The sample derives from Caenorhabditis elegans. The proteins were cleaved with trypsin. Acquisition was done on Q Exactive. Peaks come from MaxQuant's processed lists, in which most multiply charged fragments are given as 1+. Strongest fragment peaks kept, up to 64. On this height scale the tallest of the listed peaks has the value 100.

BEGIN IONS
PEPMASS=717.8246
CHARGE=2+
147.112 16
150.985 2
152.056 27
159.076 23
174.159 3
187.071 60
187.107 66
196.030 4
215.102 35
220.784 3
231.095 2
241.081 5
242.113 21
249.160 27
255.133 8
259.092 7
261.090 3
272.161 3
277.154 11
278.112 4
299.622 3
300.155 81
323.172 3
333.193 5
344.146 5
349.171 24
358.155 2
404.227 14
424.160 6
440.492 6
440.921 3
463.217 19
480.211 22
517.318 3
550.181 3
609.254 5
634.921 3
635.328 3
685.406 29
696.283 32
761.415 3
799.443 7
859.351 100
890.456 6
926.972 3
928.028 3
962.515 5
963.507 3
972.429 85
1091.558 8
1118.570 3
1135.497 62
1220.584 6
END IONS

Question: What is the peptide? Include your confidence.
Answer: DALYIYSEMSDK (firm, 99%)

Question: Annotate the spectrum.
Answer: 147.112 (y_1); 349.171 (y_3); 480.211 (y_4); 609.254 (y_5); 696.283 (y_6); 859.351 (y_7); 972.429 (y_8); 1135.497 (y_9); 187.071 (b_2); 300.155 (b_3); 463.217 (b_4); 159.076 (a_2); 272.161 (a_3); 249.160 (int. LY-CO); 261.090 (int. EM); 277.154 (int. LY)

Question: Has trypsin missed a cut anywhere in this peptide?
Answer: No site was missed.

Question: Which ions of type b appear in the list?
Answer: b2, b3 and b4.

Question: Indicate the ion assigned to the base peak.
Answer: m/z: 859.351 | Ion: y_7 | Description: the last 7 residues (YSEMSDK), charge 1+

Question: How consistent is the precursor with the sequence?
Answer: Referenced to the computed m/z of 717.8265, the error is -2.6 ppm.